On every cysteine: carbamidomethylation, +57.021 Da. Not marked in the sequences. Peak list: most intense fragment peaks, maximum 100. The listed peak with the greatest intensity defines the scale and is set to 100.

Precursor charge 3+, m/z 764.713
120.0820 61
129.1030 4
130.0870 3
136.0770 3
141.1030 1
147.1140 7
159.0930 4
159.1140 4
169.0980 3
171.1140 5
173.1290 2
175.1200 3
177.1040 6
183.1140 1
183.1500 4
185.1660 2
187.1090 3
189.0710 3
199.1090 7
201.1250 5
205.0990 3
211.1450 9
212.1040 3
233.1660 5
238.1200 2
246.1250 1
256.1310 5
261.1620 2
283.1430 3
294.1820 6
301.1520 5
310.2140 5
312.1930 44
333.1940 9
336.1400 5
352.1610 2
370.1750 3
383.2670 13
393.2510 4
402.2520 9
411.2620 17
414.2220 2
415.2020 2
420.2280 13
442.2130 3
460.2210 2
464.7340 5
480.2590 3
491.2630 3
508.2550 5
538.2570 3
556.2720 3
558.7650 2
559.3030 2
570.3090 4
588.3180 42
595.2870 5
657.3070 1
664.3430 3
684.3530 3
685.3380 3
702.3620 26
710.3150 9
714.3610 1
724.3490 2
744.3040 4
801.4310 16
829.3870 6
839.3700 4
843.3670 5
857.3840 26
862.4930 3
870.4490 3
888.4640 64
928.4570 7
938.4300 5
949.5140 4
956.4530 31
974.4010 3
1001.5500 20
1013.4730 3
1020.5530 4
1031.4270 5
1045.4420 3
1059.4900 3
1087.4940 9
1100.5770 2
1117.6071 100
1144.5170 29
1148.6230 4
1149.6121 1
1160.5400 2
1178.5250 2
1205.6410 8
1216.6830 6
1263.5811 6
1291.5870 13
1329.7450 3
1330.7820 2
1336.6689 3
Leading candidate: IADAHSDFVMGFISVNPASWK
Reliability: 99%
Other candidates: none
Formula: C105H154N26O30S
Monoisotopic mass: 2291.1045 Da
Measured neutral mass: 2291.117 Da
Fragment annotation: 120.0820 = imm(F), 129.1030 = y1-H2O, 130.0870 = y1-NH3, 141.1030 = int(PA-CO), 147.1140 = y1, 159.0930 = imm(W), 159.1140 = int(SV-CO), 169.0980 = int(PA), 173.1290 = int(IS-CO), 177.1040 = int(GF-CO), 183.1140 = int(IS-H2O), 187.1090 = int(SV), 189.0710 = int(MG), 201.1250 = int(IS), 205.0990 = int(GF), 212.1040 = int(NP), 233.1660 = int(FI-CO), 238.1200 = int(PAS-H2O), 256.1310 = int(PAS), 261.1620 = int(FI), 283.1430 = int(NPA), 301.1520 = int(SVN), 333.1940 = y2, 336.1400 = int(MGF), 370.1750 = int(NPAS), 420.2280 = y3, 442.2130 = int(PASW), 480.2590 = a5, 491.2630 = y4, 508.2550 = b5, 570.3090 = y5-H2O, 588.3180 = y5, 595.2870 = b6, 684.3530 = y6-H2O, 685.3380 = y6-NH3, 702.3620 = y6, 710.3150 = b7, 801.4310 = y7, 829.3870 = a8, 839.3700 = b8-H2O, 857.3840 = b8, 870.4490 = y8-H2O, 888.4640 = y8, 928.4570 = a9, 956.4530 = b9, 1001.5500 = y9, 1087.4940 = b10, 1144.5170 = b11, 1148.6230 = y10, 1205.6410 = y11, 1291.5870 = b12, 1336.6689 = y12

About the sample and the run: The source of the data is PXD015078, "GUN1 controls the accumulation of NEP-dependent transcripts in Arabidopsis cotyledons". Sample from Arabidopsis thaliana. Peptides were generated by digestion with trypsin. Instrument: Q Exactive.